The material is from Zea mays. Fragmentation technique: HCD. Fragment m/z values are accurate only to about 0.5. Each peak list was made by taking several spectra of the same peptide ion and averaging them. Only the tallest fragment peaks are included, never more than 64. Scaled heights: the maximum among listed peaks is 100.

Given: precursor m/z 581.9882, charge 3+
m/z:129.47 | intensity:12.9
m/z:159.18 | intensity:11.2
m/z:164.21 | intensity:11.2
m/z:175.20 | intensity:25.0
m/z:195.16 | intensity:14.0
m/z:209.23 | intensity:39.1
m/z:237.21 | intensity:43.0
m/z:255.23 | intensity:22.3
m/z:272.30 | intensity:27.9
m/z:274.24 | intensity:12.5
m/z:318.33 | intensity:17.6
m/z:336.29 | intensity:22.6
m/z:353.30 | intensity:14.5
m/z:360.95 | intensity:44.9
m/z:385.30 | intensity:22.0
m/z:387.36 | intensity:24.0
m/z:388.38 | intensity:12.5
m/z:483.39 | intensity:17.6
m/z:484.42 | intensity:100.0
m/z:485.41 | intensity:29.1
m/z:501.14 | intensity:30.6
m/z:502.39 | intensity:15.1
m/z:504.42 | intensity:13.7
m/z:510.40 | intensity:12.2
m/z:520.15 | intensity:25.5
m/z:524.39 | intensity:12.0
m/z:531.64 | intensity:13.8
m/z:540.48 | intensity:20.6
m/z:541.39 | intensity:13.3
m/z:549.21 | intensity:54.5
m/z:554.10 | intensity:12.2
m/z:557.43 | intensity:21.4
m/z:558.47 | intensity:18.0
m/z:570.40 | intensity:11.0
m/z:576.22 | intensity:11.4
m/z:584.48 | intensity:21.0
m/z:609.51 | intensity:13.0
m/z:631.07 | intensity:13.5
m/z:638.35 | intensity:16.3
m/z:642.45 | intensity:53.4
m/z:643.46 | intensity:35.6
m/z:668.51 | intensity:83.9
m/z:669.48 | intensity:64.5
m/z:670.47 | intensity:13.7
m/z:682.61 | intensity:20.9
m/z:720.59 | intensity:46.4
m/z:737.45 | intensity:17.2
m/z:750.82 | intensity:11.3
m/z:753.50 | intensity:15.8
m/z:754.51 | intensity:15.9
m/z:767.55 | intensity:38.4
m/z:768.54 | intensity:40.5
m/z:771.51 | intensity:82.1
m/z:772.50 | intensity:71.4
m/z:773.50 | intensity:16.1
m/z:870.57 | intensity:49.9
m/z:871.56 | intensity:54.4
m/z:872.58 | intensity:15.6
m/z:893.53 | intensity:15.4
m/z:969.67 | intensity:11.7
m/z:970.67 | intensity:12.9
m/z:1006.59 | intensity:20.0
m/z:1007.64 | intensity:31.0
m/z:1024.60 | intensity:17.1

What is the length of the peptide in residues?
Length: 16 residues.

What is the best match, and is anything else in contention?
VSGHEQVSSLHVVIPR
Conf.: confident

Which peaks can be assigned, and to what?
y4 484.42, y15^3+ 549.21, y6 720.59, y6^2+ 360.95, y9 1007.64, y13^3+ 501.14, y4 isotope 485.41, y2 272.30, y1 175.20, y2-NH3 255.23, y3 385.30, y12^2+ 682.61, b10-H2O 1006.59, b7 737.45, b10 1024.60, b6 638.35, b9-H2O 893.53, a4 353.30, b12^2+ 631.07, y10^2+ 554.10, b5 510.40, precursor-H2O^3+ 576.22, a2 159.18

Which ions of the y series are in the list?
y1, y2, y3, y4, y6, y9, y10, y12, y13 and y15.